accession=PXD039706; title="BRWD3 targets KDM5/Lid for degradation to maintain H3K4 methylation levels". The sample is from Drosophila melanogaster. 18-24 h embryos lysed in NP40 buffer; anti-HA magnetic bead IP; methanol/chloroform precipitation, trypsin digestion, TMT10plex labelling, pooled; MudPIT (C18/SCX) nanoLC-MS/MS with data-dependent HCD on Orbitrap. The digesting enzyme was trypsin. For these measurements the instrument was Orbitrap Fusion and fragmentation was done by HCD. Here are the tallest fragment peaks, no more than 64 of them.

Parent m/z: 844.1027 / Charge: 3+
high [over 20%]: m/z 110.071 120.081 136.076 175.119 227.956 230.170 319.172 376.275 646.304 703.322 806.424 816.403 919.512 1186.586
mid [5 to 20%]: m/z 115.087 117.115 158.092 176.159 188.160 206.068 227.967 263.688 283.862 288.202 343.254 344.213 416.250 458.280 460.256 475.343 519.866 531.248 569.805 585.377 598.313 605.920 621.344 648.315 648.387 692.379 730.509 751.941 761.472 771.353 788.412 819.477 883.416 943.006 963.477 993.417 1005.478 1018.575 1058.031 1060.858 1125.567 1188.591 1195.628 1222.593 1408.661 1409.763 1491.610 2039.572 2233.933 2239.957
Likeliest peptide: [TMT6plex]-WDDGIFSATLGSYK[TMT6plex]PDGSR
Probability correct: 99%
Chemical formula: C108[13C]8H174N26[15N]2O35
Calculated monoisotopic mass: 2529.2905 Da
Cleavages seen: 12 of 18
Source protein: L-dopachrome tautomerase yellow-f (yellow-f, Q9VG09)
Location: 265-283
Taxon: Drosophila melanogaster
Precursor neutral mass: 2529.286 Da
Residues whose order the peaks leave open: S7-A8, S12-K14, P15-D16, G17-S18
Fragment annotation:
175.119 → y1 +R
319.172 → y3 +GS
531.248 → y5 +PD
569.805 → y8(2+) +SYK[TMT6plex]
1195.628 → y9 +G
598.313 → y9(2+)
1409.763 → y11 +TL
943.006 → y16(2+)
1058.031 → y18(2+) +DD
416.250 → b1 +[TMT6plex]-W
646.304 → b3 +DD
703.322 → b4 +G
816.403 → b5 +I
963.477 → b6 +F
1222.593 → b9 +SAT
158.092 → y1-NH3
788.412 → a5
120.081 → imm. F
136.076 → imm. Y
230.170 → whole tag